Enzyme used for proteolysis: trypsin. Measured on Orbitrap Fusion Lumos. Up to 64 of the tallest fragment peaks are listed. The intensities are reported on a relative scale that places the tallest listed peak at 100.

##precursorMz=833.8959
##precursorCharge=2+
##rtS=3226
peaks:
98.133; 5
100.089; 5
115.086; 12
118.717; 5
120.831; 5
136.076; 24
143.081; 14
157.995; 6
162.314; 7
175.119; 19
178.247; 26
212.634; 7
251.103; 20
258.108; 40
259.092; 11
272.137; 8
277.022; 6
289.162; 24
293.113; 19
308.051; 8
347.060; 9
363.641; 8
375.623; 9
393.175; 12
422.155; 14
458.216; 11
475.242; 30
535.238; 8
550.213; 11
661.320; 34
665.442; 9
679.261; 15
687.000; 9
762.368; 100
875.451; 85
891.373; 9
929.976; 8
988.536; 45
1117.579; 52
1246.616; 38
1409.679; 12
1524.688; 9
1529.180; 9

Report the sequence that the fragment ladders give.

The precursor is at m/z 833.8959, its charge is 2+, and its neutral mass is 1665.777 Da.

y series, read from the C-terminus, beginning at water plus a proton (19.018):
y1 175.119: +156.101 = R
y2 289.162: +114.043 = N
y3 475.242: +186.080 = W
y4 661.320: +186.078 = W
y5 762.368: +101.048 = T
y6 875.451: +113.083 = L/I
y7 988.536: +113.085 = L/I
y8 1117.579: +129.043 = E
y9 1246.616: +129.037 = E
y10 1409.679: +163.063 = Y
The last y ion falls 257.11 short of MH+, which corresponds to perhaps A + W, or E + Q (order unknown)

b ions, from the N-terminus, starting at a proton (1.007):
b2 143.081: +142.074 = tentatively A + A
b3 258.108: +115.027 = D
b5 550.213: +292.105 = perhaps E + Y (order unknown)
b6 679.261: +129.048 = E

So far the sequence reads {142.074}DYEELLTWWNR, with masses in place of the unread parts. L is written for L/I.

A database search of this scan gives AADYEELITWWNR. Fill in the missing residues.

142.074: AA, 142.074 by calculation
Peptide mass: 1665.779 Da (calculated).

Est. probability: 99%
Fragment matches: y5 (762.368) | y6 (875.451) | y8 (1117.579) | y7 (988.536) | b3 (258.108) | y9 (1246.616) | y4 (661.320) | y3 (475.242) | Imm-Y (136.076) | y2 (289.162) | internal YE (293.113) | y1 (175.119) | b6 (679.261) | b2 (143.081) | internal YEE (422.155) | a2 (115.086) | y10 (1409.679) | y3-NH3 (458.216) | b5 (550.213) | internal EE (259.092) | internal YEEL (535.238) | y2-NH3 (272.137)